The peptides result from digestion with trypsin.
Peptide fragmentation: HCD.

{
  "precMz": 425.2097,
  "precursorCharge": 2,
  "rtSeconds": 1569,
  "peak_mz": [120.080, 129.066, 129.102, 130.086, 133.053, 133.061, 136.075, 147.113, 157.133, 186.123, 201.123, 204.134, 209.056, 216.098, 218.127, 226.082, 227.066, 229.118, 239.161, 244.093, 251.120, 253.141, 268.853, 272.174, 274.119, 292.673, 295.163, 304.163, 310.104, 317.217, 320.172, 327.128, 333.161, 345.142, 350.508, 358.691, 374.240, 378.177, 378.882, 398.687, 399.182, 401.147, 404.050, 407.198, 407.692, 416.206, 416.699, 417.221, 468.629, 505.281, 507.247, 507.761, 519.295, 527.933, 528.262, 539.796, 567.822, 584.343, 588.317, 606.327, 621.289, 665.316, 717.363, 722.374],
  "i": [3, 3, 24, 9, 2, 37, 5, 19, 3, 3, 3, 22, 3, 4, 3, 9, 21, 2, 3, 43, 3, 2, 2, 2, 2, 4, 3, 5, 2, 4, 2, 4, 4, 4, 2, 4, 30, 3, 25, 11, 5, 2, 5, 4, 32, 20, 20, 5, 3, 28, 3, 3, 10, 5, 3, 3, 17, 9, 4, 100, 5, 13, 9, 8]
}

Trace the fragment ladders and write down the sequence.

The precursor has m/z 425.2097 and charge 2+, which gives a neutral mass of 848.405 Da.

From a start of water plus a proton (19.018), the y ions read from the C-terminal end:
y1 147.113: +128.095 = K
y2 204.134: +57.021 = G
y3 317.217: +113.083 = L/I
y4 374.240: +57.023 = G
y5 505.281: +131.041 = M
y6 606.327: +101.046 = T
MH+ - last y ion: 243.09 = maybe D + Q, or E + N, or G + W; order not shown

From the N-terminus, the b series, with one proton (1.007) as its origin:
b2 244.093: +243.086 = maybe D + Q, or E + N, or G + W; order not shown
b3 345.142: +101.049 = T

The steps fix [243.086]TMGLGK, where a mass stands for residues that they leave open. Mass does not tell L from I, so L stands for either.

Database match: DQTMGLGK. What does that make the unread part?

The gap of 243.086 is DQ, calculated 243.086.
Total: 848.406 Da calculated, 848.405 Da from the precursor.

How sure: 0.99
Assignments: 129.102 [y1-H2O+] | 130.086 [y1-NH3+] | 147.113 [y1+] | 186.123 [y2-H2O+] | 204.134 [y2+] | 216.098 [a2+] | 226.082 [b2-H2O+] | 227.066 [b2-NH3+] | 244.093 [b2+] | 253.141 [y5++] | 317.217 [y3+] | 327.128 [b3-H2O+] | 345.142 [b3+] | 358.691 [y7-H2O++] | 374.240 [y4+] | 416.206 [p-H2O++] | 416.699 [p-NH3++] | 505.281 [y5+] | 588.317 [y6-H2O+] | 606.327 [y6+] | 717.363 [y7-NH3+]